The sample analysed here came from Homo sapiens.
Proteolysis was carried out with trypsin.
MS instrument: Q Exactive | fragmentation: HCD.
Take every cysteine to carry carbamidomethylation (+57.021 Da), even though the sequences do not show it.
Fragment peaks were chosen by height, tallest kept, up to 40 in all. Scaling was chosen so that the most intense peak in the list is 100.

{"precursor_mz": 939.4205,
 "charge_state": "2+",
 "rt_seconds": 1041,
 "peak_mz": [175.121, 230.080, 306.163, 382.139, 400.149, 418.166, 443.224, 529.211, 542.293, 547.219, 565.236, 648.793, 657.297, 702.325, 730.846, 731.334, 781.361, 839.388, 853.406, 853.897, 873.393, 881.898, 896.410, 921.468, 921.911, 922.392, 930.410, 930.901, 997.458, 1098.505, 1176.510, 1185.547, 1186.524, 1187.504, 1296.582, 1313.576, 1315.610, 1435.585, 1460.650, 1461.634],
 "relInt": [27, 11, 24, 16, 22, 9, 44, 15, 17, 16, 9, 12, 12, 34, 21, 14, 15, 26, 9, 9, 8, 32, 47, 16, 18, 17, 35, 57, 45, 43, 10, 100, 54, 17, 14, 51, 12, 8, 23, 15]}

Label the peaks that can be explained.
y1	175.121
y2	306.163
y3	443.224
y4	542.293
y5	702.325
y6	839.388
y7	896.410
y8	997.458
y9	1098.505
y10	1185.547
y11	1313.576
y11(2+)	657.297
y12	1460.650
y12(2+)	730.846
y13(2+)	781.361
y16(2+)	881.898
b3	230.080
b5	418.166
b6	565.236
b12	1176.510
b14	1435.585
y11-NH3	1296.582
y11-NH3(2+)	648.793
y16-NH3(2+)	873.393
b5-H2O	400.149
b6-H2O	547.219
precursor-H2O(2+)	930.410
precursor-NH3(2+)	930.901

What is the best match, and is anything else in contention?
DGGSTFQSTTGHCVHMR - near certain

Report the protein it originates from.
Heterogeneous nuclear ribonucleoprotein H (HNRNPH1, P31943), residues 278 to 294.